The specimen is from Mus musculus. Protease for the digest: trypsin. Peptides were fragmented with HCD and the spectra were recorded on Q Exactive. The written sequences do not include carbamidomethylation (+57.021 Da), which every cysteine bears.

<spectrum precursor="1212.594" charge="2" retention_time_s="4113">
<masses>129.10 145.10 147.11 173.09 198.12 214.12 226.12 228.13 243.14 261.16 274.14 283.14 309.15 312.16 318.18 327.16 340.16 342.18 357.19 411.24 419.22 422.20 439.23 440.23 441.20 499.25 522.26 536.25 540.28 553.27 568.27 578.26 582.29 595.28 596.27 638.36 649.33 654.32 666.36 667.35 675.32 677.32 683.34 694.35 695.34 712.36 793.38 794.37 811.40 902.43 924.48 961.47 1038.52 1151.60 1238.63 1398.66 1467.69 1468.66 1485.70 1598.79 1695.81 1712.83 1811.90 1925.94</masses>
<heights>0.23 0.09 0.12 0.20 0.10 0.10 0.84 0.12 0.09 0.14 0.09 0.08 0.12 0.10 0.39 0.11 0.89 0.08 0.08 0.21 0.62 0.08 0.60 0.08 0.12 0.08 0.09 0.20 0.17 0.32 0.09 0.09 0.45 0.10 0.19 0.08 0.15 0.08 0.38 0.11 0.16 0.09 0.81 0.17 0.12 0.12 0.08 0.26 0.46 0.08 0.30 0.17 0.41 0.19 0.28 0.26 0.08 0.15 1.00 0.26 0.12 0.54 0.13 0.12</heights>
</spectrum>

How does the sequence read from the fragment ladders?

The neutral mass calculated from the precursor m/z 1212.594 and charge 2+ is 2423.173 Da.

Start at 19.018 (water plus a proton) and follow the y series from the C-terminus:
y1 147.11: +128.09 = K
y2 261.16: +114.05 = N
y3 318.18: +57.02 = G
y4 419.22: +101.04 = T
y5 582.29: +163.07 = Y
y6 683.34: +101.05 = T
y7 811.40: +128.06 = Q
y8 924.48: +113.08 = L/I
y9 1038.52: +114.04 = N
y10 1151.60: +113.08 = L/I
y11 1238.63: +87.03 = S
y12 1398.66: +160.03 = C(+57.02)
y13 1485.70: +87.04 = S
y14 1598.79: +113.09 = L/I
y15 1712.83: +114.04 = N
y16 1811.90: +99.07 = V
y17 1925.94: +114.04 = N
The whole peptide (MH+) lies 498.24 above the last y ion, matching residues left unassigned

The b-ion series, read from the N-terminus, with a start of 1.007 (one proton):
b2 173.09: +172.08 = a gap, perhaps A + T
b3 274.14: +101.05 = T
b5 499.25: +225.11 = a gap, perhaps P + Q
b7 712.36: +213.11 = a gap, perhaps G + R, or N + V

Reading, N- to C-terminus: <gap 172.08>T<gap 225.11>NVNLSCSLNLQTYTGNK (unresolved stretches are given as masses). Leu and Ile weigh the same, so both are written L.

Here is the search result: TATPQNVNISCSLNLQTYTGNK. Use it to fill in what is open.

172.08: TA, 172.085 by calculation
225.11: PQ, 225.111 by calculation
Its calculated mass is 2423.175 Da, and the precursor gives 2423.173.

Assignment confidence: high, 99%
Ion assignments:
y1-18: 129.10
a2: 145.10
y1: 147.11
b2: 173.09
internal PQ-28: 198.12
internal NV: 214.12
internal PQ: 226.12
internal NI: 228.13
y2-18: 243.14
y2: 261.16
b3: 274.14
internal TPQ-18: 309.15
y3: 318.18
internal TPQ: 327.16
internal PQN: 340.16
internal QNV: 342.18
y4: 419.22
internal PQNV: 439.23
b5: 499.25
internal PQNVN: 553.27
y5: 582.29
b6-18: 595.28
b6-17: 596.27
internal PQNVNI: 666.36
y6: 683.34
b7-18: 694.35
b7-17: 695.34
b7: 712.36
y7-18: 793.38
y7-17: 794.37
y7: 811.40
y8: 924.48
y9: 1038.52
y10: 1151.60
y11: 1238.63
y12: 1398.66
y13-18: 1467.69
y13-17: 1468.66
y13: 1485.70
y14: 1598.79
y15-17: 1695.81
y15: 1712.83
y16: 1811.90
y17: 1925.94